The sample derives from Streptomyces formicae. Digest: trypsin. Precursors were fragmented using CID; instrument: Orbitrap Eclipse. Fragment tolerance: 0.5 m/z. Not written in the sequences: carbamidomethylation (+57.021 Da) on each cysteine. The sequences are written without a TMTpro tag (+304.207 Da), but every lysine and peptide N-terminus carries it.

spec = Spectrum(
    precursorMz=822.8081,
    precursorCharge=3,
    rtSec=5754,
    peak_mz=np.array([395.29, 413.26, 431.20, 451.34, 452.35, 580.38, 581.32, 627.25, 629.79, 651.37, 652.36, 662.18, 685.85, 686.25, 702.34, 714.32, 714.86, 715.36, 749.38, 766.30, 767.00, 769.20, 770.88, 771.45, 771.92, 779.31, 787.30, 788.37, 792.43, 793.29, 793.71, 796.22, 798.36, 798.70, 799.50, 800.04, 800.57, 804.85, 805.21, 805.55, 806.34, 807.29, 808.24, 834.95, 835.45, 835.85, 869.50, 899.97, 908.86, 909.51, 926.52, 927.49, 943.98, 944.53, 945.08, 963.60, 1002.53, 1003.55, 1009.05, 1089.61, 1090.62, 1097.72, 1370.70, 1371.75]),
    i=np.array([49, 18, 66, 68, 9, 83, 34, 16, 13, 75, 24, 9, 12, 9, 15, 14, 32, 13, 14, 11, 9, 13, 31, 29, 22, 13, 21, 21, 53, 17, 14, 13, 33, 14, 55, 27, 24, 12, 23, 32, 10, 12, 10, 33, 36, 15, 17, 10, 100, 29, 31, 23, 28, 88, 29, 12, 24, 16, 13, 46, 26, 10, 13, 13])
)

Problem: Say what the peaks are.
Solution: y1 451.34, y2 580.38, y3 651.37, y4 798.36, y5 869.50, y6 926.52, b5 792.43, b7 1002.53, b8 1089.61, b11 1370.70, b11++ 685.85, b12++ 714.86, b13++ 770.88, b14++ 799.50, b15++ 835.45, b16++ 908.86, b17++ 943.98, b18++ 1009.05, y6-NH3 909.51, y1 isotope 452.35, y2 isotope 581.32, y3 isotope 652.36, b5 isotope 793.29, y6 isotope 927.49, b7 isotope 1003.55, b8 isotope 1090.62, b11 isotope 1371.75

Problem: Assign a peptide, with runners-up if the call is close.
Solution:
#1 LTDGTPLSPALGIGAFAEK, very high

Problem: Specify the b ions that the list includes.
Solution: b5, b7, b8, b11, b12, b13, b14, b15, b16, b17 and b18.